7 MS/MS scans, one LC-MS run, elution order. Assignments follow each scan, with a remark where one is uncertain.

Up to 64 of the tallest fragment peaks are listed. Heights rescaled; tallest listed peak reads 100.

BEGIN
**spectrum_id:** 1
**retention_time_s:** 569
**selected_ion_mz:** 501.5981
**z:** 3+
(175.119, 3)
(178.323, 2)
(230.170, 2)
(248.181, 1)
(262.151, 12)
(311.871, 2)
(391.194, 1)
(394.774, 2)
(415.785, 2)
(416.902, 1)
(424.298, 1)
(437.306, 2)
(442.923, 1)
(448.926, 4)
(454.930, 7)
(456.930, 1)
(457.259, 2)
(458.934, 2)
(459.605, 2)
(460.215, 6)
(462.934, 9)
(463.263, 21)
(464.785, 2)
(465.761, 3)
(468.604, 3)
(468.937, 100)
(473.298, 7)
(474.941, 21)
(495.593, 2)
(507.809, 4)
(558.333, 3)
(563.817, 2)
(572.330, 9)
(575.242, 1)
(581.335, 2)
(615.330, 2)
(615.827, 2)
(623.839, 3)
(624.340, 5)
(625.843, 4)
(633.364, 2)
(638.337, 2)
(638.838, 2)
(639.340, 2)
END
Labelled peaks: 175.119 -> y1 +R, 262.151 -> y2 +S, 391.194 -> y3 +E, 415.785 -> b3^2 +[+229.1629]-K[+229.1629]SR, 473.298 -> b4^2 +D, 460.215 -> y4-98, 575.242 -> y5-98, 464.785 -> b4-17^2, 507.809 -> b5-98^2, 572.330 -> b6-98^2, 468.937 -> precursor-98^3, 495.593 -> precursor-18^3, 230.170 -> cleaved tag
Possible peptides:
  [+229.1629]-K[+229.1629]SRDS[+79.9663]ESR - 98%
Protein match: Scaffold attachment factor B1 (Safb, D3YXK2); Location: 635-642; Neutral mass: 1501.772 Da

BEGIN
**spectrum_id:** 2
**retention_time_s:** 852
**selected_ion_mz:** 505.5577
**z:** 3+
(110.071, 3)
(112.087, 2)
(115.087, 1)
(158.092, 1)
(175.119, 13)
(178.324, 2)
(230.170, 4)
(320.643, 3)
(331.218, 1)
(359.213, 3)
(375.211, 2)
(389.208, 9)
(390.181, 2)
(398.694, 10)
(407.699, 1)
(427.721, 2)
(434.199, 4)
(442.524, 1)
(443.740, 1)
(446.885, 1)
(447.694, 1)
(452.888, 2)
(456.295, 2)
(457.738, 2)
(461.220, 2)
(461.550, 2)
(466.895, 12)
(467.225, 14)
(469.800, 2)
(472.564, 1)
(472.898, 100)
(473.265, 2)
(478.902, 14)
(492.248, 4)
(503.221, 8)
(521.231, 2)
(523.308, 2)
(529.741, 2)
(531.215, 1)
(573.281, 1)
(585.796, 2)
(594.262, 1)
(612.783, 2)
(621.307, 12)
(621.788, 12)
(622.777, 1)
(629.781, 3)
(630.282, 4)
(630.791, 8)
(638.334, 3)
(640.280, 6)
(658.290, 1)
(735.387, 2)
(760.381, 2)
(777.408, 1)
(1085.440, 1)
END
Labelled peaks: 175.119 -> y1 +R, 434.199 -> y4 +GSD, 359.213 -> b1 +[+229.1629]-E, 621.307 -> b3 +FD, 777.408 -> b4 +R, 389.208 -> b4^2, 457.738 -> b5^2 +H, 158.092 -> y1-17, 503.221 -> y5-98, 640.280 -> y6-98, 320.643 -> y6-98^2, 398.694 -> y7-98^2, 529.741 -> y9-98^2, 760.381 -> b4-17, 492.248 -> b6-98^2, 621.788 -> b9-98^2, 331.218 -> a1, 472.898 -> precursor-98^3, 110.071 -> immonium H, 112.087 -> immonium R-17, 230.170 -> cleaved tag
Possible peptides:
  [+229.1629]-EFDRHS[+79.9663]GSDR - 99%
Protein match: SERPINE1 mRNA-binding protein 1 (Serbp1, Q9CY58); Location: 192-201; Neutral mass: 1513.651 Da

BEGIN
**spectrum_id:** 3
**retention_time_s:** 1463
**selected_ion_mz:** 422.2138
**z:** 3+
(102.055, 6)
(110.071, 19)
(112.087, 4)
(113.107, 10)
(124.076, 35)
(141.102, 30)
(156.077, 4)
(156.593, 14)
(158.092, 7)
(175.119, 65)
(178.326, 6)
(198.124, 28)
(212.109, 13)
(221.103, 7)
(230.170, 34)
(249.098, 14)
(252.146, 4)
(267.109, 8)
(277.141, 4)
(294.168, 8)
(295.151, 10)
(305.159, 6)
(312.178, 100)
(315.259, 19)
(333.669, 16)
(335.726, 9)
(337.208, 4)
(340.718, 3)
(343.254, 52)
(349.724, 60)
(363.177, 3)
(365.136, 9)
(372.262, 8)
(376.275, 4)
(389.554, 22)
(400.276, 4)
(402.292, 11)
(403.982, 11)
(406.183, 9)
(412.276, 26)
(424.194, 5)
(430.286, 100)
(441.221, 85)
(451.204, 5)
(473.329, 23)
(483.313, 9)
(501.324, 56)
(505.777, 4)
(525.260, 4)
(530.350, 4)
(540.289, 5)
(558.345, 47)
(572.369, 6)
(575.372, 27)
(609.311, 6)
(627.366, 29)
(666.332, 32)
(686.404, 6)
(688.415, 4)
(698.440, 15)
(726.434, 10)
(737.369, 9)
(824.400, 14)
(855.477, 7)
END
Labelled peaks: 175.119 -> y1 +R, 312.178 -> y2 +H, 156.593 -> y2^2, 441.221 -> y3 +E, 540.289 -> y4 +V, 343.254 -> b1 +[+229.1629]-L, 430.286 -> b2 +S, 501.324 -> b3 +A, 558.345 -> b4 +G, 158.092 -> y1-17, 294.168 -> y2-18, 295.151 -> y2-17, 424.194 -> y3-17, 212.109 -> y3-18^2, 609.311 -> y5-98, 305.159 -> y5-98^2, 666.332 -> y6-98, 333.669 -> y6-98^2, 737.369 -> y7-98, 412.276 -> b2-18, 483.313 -> b3-18, 627.366 -> b5-98, 726.434 -> b6-98, 855.477 -> b7-98, 315.259 -> a1, 402.292 -> a2, 473.329 -> a3, 530.350 -> a4, 389.554 -> precursor-98^3, 249.098 -> int EH-18, 267.109 -> int EH, 102.055 -> immonium E, 110.071 -> immonium H, 112.087 -> immonium R-17, 230.170 -> cleaved tag
Possible peptides:
  [+229.1629]-LSAGS[+79.9663]VEHR - 99%
Protein match: Osteocrin (Ostn, P61364); Location: 91-99; Neutral mass: 1263.620 Da

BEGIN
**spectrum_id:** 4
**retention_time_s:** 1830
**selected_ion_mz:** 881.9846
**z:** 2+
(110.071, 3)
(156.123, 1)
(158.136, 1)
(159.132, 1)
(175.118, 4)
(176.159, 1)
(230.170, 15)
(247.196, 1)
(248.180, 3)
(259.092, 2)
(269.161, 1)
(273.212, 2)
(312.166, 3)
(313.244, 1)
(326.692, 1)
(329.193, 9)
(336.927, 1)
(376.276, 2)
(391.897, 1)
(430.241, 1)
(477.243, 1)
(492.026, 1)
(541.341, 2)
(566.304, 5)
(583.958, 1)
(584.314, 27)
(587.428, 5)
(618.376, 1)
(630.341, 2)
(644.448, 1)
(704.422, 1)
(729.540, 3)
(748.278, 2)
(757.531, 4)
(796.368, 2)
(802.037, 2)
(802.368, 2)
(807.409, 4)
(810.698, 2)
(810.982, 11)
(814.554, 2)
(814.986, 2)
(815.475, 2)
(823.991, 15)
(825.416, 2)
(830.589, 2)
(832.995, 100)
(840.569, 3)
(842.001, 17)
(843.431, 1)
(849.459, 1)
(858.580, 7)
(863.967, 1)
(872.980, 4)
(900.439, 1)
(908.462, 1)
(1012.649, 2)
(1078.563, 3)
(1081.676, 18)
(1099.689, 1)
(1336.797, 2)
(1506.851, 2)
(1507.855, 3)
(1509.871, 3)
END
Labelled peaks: 175.118 -> y1 +R, 329.193 -> y3 +PG, 430.241 -> y4 +T, 584.314 -> y6 +PG, 587.428 -> b1 +[+229.1629]-K[+229.1629], 644.448 -> b2 +G, 757.531 -> b3 +L, 858.580 -> b4 +T, 1012.649 -> b6 +PG, 312.166 -> y3-17, 566.304 -> y6-18, 807.409 -> y9-98, 908.462 -> y10-98, 1078.563 -> y12-98, 840.569 -> b4-18, 1081.676 -> b7-98, 541.341 -> b7-98^2, 630.341 -> b8-17^2, 618.376 -> b9-98^2, 1336.797 -> b10-98, 729.540 -> a3, 830.589 -> a4, 832.995 -> precursor-98^2, 872.980 -> precursor-18^2, 230.170 -> cleaved tag
Possible peptides:
  [+229.1629]-K[+229.1629]GLTPGS[+79.9663]PGTPGR - 99%
Protein match: Alpha-protein kinase 3 (Alpk3, Q924C5); Location: 1175-1187; Neutral mass: 1761.955 Da

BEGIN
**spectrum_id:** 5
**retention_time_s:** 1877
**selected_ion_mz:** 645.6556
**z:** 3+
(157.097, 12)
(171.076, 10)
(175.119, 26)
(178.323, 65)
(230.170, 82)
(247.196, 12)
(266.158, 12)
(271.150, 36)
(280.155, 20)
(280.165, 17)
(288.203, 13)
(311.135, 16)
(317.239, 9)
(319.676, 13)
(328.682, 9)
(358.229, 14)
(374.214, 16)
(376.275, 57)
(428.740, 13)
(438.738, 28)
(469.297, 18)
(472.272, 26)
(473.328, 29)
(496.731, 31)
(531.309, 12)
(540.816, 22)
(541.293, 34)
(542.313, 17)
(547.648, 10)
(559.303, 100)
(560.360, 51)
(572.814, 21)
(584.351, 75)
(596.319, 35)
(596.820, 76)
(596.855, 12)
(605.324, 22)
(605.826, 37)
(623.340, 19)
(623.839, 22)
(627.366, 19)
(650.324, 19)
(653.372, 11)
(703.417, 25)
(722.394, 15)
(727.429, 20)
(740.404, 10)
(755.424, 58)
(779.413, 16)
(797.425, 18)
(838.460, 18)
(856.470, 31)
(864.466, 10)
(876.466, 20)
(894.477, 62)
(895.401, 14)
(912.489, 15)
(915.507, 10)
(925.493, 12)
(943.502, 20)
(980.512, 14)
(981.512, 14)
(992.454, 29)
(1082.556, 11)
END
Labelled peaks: 175.119 -> y1 +R, 374.214 -> y3 +AQ, 584.351 -> y5 +PL, 895.401 -> y8 +GSS[+79.9663], 992.454 -> y9 +P, 496.731 -> y9^2, 358.229 -> b1 +[+229.1629]-Q, 472.272 -> b2 +N, 559.303 -> b3 +S, 755.424 -> b5 +PV, 856.470 -> b6 +T, 943.502 -> b7 +S, 653.372 -> y6-98, 740.404 -> y7-98, 797.425 -> y8-98, 894.477 -> y9-98, 981.512 -> y10-98, 1082.556 -> y11-98, 541.293 -> b3-18, 838.460 -> b6-18, 925.493 -> b7-18, 531.309 -> a3, 727.429 -> a5, 915.507 -> a7, 230.170 -> cleaved tag
Possible peptides:
  [+229.1629]-QNSPVTSPGSS[+79.9663]PLAQR - 95%
Protein match: E3 ubiquitin-protein ligase CBL-B (Cblb, Q3TTA7); Location: 474-489; Neutral mass: 1933.945 Da

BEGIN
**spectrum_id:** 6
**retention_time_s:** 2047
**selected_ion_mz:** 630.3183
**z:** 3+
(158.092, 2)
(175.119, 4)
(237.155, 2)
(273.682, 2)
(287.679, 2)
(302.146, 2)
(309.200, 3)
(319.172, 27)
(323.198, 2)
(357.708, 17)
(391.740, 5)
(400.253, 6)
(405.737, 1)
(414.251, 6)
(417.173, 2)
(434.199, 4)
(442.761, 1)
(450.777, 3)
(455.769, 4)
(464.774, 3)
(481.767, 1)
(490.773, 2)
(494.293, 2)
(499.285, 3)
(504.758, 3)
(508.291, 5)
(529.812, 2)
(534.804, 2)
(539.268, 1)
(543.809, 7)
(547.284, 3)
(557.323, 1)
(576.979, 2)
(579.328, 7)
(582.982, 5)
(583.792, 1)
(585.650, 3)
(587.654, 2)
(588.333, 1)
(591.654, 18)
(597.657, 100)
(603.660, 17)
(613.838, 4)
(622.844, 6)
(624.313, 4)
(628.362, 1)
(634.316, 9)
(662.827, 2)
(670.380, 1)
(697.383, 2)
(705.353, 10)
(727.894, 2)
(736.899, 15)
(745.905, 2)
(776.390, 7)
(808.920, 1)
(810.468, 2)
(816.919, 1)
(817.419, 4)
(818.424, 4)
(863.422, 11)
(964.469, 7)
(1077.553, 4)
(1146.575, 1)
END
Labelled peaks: 175.119 -> y1 +R, 319.172 -> y3 +GS, 434.199 -> y4 +D, 547.284 -> y5 +I, 634.316 -> y6 +S, 705.353 -> y7 +A, 776.390 -> y8 +A, 863.422 -> y9 +S, 964.469 -> y10 +T, 1077.553 -> y11 +L, 237.155 -> b2^2 +[+229.1629]-SR, 287.679 -> b3^2 +T, 323.198 -> b4^2 +A, 158.092 -> y1-17, 302.146 -> y3-17, 417.173 -> y4-17, 1146.575 -> y12-98, 557.323 -> b3-17, 628.362 -> b4-17, 357.708 -> b5-98^2, 414.251 -> b6-98^2, 464.774 -> b7-98^2, 504.758 -> b7-18^2, 508.291 -> b8-98^2, 543.809 -> b9-98^2, 583.792 -> b9-18^2, 579.328 -> b10-98^2, 622.844 -> b11-98^2, 662.827 -> b11-18^2, 736.899 -> b13-98^2, 808.920 -> b15-98^2, 597.657 -> precursor-98^3, 624.313 -> precursor-18^3
Possible peptides:
  [+229.1629]-SRTAS[+79.9663]LTSAASIDGSR - 99%
Protein match: Protein NDRG2 (Ndrg2, Q9QYG0); Location: 328-343; Neutral mass: 1887.933 Da

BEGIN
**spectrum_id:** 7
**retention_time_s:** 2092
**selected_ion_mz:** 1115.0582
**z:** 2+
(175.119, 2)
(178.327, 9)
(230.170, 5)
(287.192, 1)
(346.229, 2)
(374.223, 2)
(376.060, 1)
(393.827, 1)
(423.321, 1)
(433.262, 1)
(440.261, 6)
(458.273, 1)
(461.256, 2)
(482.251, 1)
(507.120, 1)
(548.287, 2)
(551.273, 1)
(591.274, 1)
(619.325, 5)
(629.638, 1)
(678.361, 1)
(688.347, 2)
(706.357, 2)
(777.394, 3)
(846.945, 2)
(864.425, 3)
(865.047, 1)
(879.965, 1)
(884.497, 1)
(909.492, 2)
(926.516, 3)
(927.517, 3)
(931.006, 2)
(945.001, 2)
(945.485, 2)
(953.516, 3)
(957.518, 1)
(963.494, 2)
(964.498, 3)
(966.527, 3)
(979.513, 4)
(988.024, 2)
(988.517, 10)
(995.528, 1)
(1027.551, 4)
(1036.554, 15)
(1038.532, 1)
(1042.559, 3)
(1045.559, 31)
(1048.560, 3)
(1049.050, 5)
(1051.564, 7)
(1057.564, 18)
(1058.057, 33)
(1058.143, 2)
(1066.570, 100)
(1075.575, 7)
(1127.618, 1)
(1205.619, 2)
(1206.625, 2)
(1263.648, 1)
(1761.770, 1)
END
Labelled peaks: 175.119 -> y1 +R, 458.273 -> y4 +PVS, 287.192 -> b1 +[+229.1629]-G, 374.223 -> b2 +S, 461.256 -> b3 +S, 548.287 -> b4 +S, 619.325 -> b5 +A, 706.357 -> b6 +S, 777.394 -> b7 +A, 864.425 -> b8 +S, 963.494 -> b9 +V, 1205.619 -> b11 +IE, 440.261 -> y4-18, 926.516 -> y9-98, 688.347 -> b6-18, 945.485 -> b9-18, 346.229 -> a2, 433.262 -> a3, 678.361 -> a6, 230.170 -> cleaved tag, 964.498 -> b9 isotope, 1206.625 -> b11 isotope
Possible peptides:
  [+229.1629]-GSSSASASVIEGS[+79.9663]SVRPVSR - 40%
  [+229.1629]-GSSSASASVIEGSS[+79.9663]VRPVSR - 40%
  [+229.1629]-GSSSASASVIEGSSVRPVS[+79.9663]R - 5%
The fragments leave the site open.
Protein match: Unconventional myosin-XVIIIa (Myo18a, A0A4Y5WWJ7); Location: 2197-2216; Neutral mass: 2228.102 Da

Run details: Taxonomy: Mus musculus. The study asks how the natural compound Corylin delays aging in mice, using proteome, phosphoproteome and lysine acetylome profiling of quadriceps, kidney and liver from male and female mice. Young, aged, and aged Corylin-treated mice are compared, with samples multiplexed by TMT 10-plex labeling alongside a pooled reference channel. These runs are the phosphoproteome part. Recorded for this sample: strain: C57BL/6J; material: quadriceps muscle; extract: TiO2 phosphopeptide enrichment (acetyl-lysine flow-through); sex: male; mixed groups: young, aged, aged + Corylin, pooled reference. Enzyme used for proteolysis: trypsin. For these measurements the instrument was Orbitrap Fusion Lumos.